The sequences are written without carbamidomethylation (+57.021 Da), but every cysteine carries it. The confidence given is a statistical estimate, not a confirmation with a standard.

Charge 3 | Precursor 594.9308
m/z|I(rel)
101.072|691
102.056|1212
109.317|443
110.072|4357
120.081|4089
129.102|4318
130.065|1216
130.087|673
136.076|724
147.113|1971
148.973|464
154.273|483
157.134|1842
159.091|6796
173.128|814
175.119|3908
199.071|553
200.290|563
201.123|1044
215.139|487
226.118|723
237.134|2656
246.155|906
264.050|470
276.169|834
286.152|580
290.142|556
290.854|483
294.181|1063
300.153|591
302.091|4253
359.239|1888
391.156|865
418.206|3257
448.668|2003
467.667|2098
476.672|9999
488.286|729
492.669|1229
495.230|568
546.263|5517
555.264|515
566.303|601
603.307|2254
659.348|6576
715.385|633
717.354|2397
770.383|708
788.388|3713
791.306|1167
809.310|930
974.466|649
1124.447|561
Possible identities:
1. DKM(+15.99)EGTMWELQQDR, 0.65
2. DKMEGTM(+15.99)WELQQDR, 0.35
Identified fragments for the first candidate: 101.07 imm Q, 102.06 imm E, 159.09 imm W, 175.12 y_1, 226.12 b_2-H2O, 290.14 y_2, 418.21 y_3, 546.26 y_4, 659.35 y_5, 770.38 y_6-H2O, 788.39 y_6, 791.31 b_7-H2O, 809.31 b_7, 974.47 y_7, 1124.45 b_9

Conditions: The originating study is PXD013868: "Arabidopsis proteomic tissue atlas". The specimen is from Arabidopsis thaliana. Conditions of this sample: strain: Columbia-0; genotype: wild type. enzyme=trypsin. Acquisition: HCD on Q Exactive HF.